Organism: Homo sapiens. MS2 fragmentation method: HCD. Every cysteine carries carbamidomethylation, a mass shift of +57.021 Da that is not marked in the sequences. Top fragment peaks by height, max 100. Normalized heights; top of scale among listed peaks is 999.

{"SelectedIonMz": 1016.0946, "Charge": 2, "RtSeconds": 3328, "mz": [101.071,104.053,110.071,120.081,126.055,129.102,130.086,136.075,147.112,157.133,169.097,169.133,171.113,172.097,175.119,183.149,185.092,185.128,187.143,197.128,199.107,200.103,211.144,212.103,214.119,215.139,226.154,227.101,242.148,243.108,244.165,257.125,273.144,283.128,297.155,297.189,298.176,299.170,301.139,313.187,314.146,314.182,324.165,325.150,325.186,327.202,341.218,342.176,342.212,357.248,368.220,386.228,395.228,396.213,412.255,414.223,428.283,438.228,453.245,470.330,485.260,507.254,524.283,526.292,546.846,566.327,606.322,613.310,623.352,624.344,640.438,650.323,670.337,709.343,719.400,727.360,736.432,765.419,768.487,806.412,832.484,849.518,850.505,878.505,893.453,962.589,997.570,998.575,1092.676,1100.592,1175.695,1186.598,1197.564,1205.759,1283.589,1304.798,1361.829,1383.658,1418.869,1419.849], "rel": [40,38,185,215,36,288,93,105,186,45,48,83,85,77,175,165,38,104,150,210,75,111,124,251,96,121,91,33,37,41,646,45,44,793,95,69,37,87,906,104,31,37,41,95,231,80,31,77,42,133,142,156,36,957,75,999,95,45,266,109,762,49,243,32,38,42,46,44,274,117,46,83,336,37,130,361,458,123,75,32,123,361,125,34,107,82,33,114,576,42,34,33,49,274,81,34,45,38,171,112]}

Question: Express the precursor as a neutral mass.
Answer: M = (m/z − 1.00728) × 2 = 2030.175 Da.

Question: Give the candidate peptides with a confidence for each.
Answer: (carb)-GVTIAQGGVLPNIQAVLLPK, probability 90%

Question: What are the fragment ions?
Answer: 244.165 is y2, 1092.676 is y10, 727.360 is b8, 129.102 is y1-H2O, 1205.759 is y11, 147.112 is y1, 1418.869 is y14, 357.248 is y3, 200.103 is b2, 470.330 is y4, 130.086 is y1-NH3, 226.154 is y2-H2O, 768.487 is y7, 640.438 is y6, 1361.829 is y13, 101.071 is immonium Q, 546.846 is y10(2+)

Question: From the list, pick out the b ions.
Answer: b2 and b8.

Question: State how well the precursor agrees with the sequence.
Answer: The computed m/z is 1016.1017; the error is therefore -7.0 ppm.

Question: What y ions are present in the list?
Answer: y1, y2, y3, y4, y6, y7, y10, y11, y13 and y14.